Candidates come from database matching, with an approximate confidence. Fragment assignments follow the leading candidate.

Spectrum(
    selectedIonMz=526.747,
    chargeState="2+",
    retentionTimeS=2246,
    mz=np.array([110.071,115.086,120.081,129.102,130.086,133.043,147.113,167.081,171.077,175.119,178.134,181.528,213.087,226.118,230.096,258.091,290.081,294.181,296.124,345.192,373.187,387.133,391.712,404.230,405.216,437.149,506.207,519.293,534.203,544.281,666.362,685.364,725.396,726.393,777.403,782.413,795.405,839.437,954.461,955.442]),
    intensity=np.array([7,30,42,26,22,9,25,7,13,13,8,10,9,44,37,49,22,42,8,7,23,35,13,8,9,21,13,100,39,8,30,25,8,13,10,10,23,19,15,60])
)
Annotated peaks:
* 120.08 = F immonium
* 129.10 = y1-H2O
* 130.09 = y1-NH3
* 133.04 = C(cam) immonium
* 147.11 = y1
* 226.12 = PQ internal
* 230.10 = a2
* 258.09 = b2
* 290.08 = C[Carbamidomethyl]E internal
* 294.18 = y2
* 373.19 = FPQ internal
* 387.13 = b3
* 404.23 = y3-H2O
* 405.22 = y3-NH3
* 437.15 = C[Carbamidomethyl]EF internal
* 506.21 = a4
* 519.29 = y4
* 534.20 = b4
* 666.36 = y5
* 795.41 = y6
* 955.44 = y7
Putative peptide: PC[Carbamidomethyl]EFPQFK, very strong, 99%
Molecular formula: C49H69N11O13S; Theoretical neutral mass: 1051.4797 Da; Share of listed intensity explained: 75%; Bond coverage: 6 of 7; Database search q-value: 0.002; Measured neutral mass: 1051.479 Da

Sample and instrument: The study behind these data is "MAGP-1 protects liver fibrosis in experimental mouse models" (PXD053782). In terms of species, the sample is from Mus musculus. Liver decellularized with NaCl then SDS and acetone wash; reduced, alkylated, PNGase F deglycosylated, digested with Lys-C and trypsin, C18 desalted; nanoLC on C18 column, Orbitrap Eclipse with FAIMS, label-free DDA with HCD. Recorded for this sample: material: liver extracellular matrix scaffold; genotype: wild type (Mfap2+/+ littermate); treatment: carbon tetrachloride (CCl4) injection; time: 8 weeks of CCl4; extract: decellularized insoluble matrix, in-solution digest. Proteins were proteolysed with trypsin. Fragmentation method: HCD.